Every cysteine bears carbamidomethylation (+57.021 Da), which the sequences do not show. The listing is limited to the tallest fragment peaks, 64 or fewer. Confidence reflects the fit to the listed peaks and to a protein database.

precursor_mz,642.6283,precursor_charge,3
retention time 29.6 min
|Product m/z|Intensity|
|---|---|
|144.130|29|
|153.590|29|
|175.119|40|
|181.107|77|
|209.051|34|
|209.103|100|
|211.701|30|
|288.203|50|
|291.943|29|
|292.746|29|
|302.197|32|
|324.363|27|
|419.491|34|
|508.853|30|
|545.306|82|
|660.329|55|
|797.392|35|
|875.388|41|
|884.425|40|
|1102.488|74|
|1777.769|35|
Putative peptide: HAGTGEATVSMSHDAGELR
Reliability: strong, 90%
Modifications: none
Chemical formula: C77H124N26O30S
Calculated monoisotopic mass: 1924.8697 Da
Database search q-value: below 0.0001
Source protein: Nitrogen regulation protein B (NITMOv2_3261, A0A0K2GFC7)
Position in protein: 301-319
Species: Nitrospira moscoviensis
Neutral mass: 1924.863 Da
Order taken from the database: H1-A2, G3-V9, S10-M11, A15-E17
Assignments:
y1: 175.119
y2: 288.203
y5: 545.306
y6: 660.329
y7: 797.392
y8: 884.425
y10: 1102.488
b2: 209.103
a2: 181.107

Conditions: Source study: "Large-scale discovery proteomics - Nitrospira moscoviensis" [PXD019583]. The sample was prepared from Nitrospira moscoviensis. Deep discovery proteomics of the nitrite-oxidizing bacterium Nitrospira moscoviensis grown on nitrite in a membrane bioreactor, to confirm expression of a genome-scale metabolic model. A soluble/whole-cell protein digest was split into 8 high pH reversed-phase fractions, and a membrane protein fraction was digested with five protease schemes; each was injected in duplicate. Sample details: run type: fraction series; strain: M-1; genome: NZ_CP011801.1; material: cells; medium: NOB mineral salts medium with nitrite; setting: membrane bioreactor, steady state; extract: soluble protein fraction, high pH reversed-phase fractionated; fraction: high pH fraction 8. Digestion protease: trypsin. Measured on Q Exactive.